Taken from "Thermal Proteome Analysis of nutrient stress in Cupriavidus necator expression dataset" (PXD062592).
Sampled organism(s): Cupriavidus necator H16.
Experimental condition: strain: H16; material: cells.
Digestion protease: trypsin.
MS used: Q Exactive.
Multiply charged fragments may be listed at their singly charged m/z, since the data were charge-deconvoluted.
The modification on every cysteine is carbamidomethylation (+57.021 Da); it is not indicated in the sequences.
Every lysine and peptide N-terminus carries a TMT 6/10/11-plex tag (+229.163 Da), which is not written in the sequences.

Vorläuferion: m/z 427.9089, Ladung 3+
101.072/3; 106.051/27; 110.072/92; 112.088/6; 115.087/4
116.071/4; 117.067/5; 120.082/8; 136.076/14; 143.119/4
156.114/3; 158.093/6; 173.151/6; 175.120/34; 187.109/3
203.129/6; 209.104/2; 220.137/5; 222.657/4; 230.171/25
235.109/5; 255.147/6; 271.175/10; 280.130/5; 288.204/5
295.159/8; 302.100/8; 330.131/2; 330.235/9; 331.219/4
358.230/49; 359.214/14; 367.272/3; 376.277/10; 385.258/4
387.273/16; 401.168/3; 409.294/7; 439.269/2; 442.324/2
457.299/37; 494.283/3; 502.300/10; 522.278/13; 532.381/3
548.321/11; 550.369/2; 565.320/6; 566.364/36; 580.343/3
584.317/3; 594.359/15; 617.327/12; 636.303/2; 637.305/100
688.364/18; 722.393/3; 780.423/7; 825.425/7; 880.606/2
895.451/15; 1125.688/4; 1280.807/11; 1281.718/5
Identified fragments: 175.120 is y1+ +R | 288.204 is y2+ +L | 387.273 is y3+ +V | 502.300 is y4+ +D | 617.327 is y5+ +D | 688.364 is y6+ +A | 825.425 is y7+ +H | 358.230 is b1+ +Q | 457.299 is b2+ +V | 594.359 is b3+ +H | 780.423 is b5+ +AD | 895.451 is b6+ +D | 158.093 is y1-NH3+ | 271.175 is y2-NH3+ | 330.235 is a1+ | 566.364 is a3+ | 1281.718 is p+ | 209.104 is internal-HA | 302.100 is internal-ADD | 330.131 is internal-DDV | 401.168 is internal-ADDV | 101.072 is immonium Q | 110.072 is immonium H | 112.088 is immonium R-NH3 | 230.171 is cleaved tag
Proposed sequence: QVHADDVLR
Probability correct: 99%
Elemental formula: C52[13C]4H93N16[15N]O17 | Calculated monoisotopic mass: 1280.7040 Da | Error: +0.7 ppm | Bond coverage: 8 of 8 | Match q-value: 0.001 | From protein: FdhF/YdeP family oxidoreductase (cbbB, Q0K1F2)